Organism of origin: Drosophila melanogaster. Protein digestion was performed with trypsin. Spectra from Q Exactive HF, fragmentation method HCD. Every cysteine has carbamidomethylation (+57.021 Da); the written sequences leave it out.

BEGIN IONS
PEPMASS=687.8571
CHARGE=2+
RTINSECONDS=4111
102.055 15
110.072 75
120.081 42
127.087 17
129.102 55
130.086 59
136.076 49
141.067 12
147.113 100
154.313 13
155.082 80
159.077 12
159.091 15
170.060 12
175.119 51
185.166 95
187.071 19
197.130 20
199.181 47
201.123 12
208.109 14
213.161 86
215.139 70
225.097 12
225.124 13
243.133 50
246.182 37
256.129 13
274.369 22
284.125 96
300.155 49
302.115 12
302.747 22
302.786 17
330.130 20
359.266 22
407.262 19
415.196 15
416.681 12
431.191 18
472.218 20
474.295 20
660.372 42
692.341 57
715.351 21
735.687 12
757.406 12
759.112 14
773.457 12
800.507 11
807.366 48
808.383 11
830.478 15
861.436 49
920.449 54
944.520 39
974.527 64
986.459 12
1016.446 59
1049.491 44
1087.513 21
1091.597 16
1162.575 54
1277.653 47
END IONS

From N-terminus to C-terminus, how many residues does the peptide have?
A total of 12 residues.

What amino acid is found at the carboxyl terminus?
Lysine, K.

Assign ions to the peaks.
y1 147.11 | y2 246.18 | y3 359.27 | y4 474.30 | y5 660.37 | y6 773.46 | y7 830.48 | y8 944.52 | y9 1091.60 | y11 1277.65 | b2 155.08 | b3 284.13 | b4 431.19 | b9 1016.45 | y1-H2O 129.10 | y1-NH3 130.09 | a2 127.09 | a3 256.13 | int LWD 415.20 | int GLWD 472.22 | imm. E 102.06 | imm. F 120.08 | imm. W 159.09

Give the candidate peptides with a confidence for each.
{"PGEFNGLWDIVK": "99%"}

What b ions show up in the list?
b2, b3, b4 and b9.

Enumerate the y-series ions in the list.
y1, y2, y3, y4, y5, y6, y7, y8, y9 and y11.

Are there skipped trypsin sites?
No missed cleavages.